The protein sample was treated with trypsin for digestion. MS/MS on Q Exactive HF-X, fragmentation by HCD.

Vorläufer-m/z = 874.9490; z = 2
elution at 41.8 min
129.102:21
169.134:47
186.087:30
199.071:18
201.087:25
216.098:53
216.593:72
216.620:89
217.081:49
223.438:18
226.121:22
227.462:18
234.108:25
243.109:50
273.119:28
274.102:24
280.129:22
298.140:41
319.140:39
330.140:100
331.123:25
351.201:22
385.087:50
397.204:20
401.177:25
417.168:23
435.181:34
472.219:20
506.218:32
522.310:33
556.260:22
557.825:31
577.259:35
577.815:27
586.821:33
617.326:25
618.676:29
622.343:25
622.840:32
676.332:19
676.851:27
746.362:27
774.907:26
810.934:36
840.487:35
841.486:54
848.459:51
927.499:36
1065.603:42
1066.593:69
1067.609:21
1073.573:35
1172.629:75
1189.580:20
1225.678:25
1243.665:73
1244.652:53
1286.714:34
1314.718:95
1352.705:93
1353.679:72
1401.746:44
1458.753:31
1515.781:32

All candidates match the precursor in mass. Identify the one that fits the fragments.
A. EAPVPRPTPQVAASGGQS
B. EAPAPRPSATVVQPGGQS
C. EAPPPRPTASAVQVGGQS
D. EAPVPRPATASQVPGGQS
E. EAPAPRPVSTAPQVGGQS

Chosen: A (EAPVPRPTPQVAASGGQS). Matched b and y ions stand at 21 for A, 8 for B, 7 for C, 10 for D and 8 for E.

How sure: 0.99
Fragment assignments:
mz,ion
186.087,internal-GQ
201.087,b2
216.098,y2-H2O
217.081,y2-NH3
226.121,internal-PQ
234.108,y2
243.109,internal-GGQ
273.119,y3-H2O
274.102,y3-NH3
280.129,b3-H2O
298.140,b3
330.140,y4-H2O
331.123,y4-NH3
397.204,b4
417.168,y5-H2O
435.181,y5
506.218,y6
577.259,y7
577.815,b11-H2O++
586.821,b11++
622.343,b12++
622.840,b12++ 13C
676.332,y8
676.851,y14++
774.907,y16++
848.459,b8
927.499,b9-H2O
1073.573,b10
1172.629,b11
1225.678,b12-H2O
1243.665,b12
1286.714,a13
1314.718,b13
1352.705,y14
1401.746,b14
1458.753,b15
1515.781,b16